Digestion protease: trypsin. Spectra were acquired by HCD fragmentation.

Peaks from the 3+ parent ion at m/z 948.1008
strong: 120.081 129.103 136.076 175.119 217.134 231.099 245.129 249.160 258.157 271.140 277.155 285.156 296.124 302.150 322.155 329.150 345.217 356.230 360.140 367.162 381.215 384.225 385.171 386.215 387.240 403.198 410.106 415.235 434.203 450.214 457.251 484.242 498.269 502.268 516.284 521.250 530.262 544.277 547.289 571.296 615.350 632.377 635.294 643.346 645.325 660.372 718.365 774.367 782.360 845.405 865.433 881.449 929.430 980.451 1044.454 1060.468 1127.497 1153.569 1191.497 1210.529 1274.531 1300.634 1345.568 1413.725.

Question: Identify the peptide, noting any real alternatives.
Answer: LYVGNIPFGITEESMM[Oxidation]DFFNAQM[Oxidation]R - strong

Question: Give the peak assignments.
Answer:
m/z 175.12: y1
m/z 322.16: y2
m/z 450.21: y3
m/z 521.25: y4
m/z 635.29: y5
m/z 782.36: y6
m/z 929.43: y7
m/z 1044.45: y8
m/z 1191.50: y9
m/z 277.16: b2
m/z 547.29: b5
m/z 660.37: b6
m/z 258.16: y2-64
m/z 386.22: y3-64
m/z 457.25: y4-64
m/z 571.30: y5-64
m/z 718.37: y6-64
m/z 865.43: y7-64
m/z 1127.50: y9-64
m/z 1345.57: y11-64
m/z 415.24: b4-18
m/z 530.26: b5-17
m/z 643.35: b6-17
m/z 249.16: a2
m/z 632.38: a6
m/z 217.13: internal-PF-28
m/z 231.10: internal-TE
m/z 245.13: internal-PF
m/z 271.14: internal-VGN
m/z 285.16: internal-GNI
m/z 302.15: internal-PFG
m/z 360.14: internal-TEE
m/z 384.23: internal-VGNI
m/z 434.20: internal-YVGN
m/z 516.28: internal-PFGIT
m/z 645.33: internal-PFGITE
m/z 120.08: immonium F
m/z 136.08: immonium Y
Probable second peptide in the scan: DPTAVIFGEDVAFGGVFR, 2+, precursor 948.98. Ions: b4 385.17, b5 484.24, y11 1153.57, y12 1300.63, y13 1413.73